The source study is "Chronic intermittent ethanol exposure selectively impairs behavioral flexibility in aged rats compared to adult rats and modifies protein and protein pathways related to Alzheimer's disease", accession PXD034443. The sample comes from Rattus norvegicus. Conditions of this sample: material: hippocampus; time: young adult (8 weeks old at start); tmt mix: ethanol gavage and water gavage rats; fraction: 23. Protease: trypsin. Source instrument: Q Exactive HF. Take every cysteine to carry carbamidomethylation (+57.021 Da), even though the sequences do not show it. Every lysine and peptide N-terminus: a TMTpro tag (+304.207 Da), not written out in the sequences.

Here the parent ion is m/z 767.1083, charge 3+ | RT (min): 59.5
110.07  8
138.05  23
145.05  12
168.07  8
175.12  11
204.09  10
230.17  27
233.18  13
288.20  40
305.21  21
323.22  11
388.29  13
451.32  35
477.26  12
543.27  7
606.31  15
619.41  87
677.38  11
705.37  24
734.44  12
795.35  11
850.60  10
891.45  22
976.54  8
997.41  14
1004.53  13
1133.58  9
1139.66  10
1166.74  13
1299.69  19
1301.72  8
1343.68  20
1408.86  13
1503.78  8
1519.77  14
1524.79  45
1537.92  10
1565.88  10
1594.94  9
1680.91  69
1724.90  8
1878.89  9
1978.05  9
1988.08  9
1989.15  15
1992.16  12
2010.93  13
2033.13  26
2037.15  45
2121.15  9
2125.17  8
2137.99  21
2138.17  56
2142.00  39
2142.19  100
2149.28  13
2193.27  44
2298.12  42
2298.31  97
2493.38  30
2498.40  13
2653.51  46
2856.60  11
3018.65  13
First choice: GDEVWIEKDPAK
Confidence: 99%
Modified residues: only the fixed ones
Calculated monoisotopic mass: 2298.3041 Da
Precursor error: -0.5 ppm
Matched intensity: 27%
Backbone bonds with an ion: 9 of 11
Protein match: Complement C1q subcomponent subunit A (C1qa, P31720)
Protein's organism: Rattus norvegicus
Fragment assignments: intact tag = 305.21, y1 = 451.32, b2 = 477.26, b3 = 606.31, y3 = 619.41, a4 = 677.38, b4 = 705.37, y4 = 734.44, b5 = 891.45, a6 = 976.54, b6 = 1004.53, b7 = 1133.58, y5 = 1166.74, y7 = 1408.86, b8 = 1565.88, y8 = 1594.94, b9 = 1680.91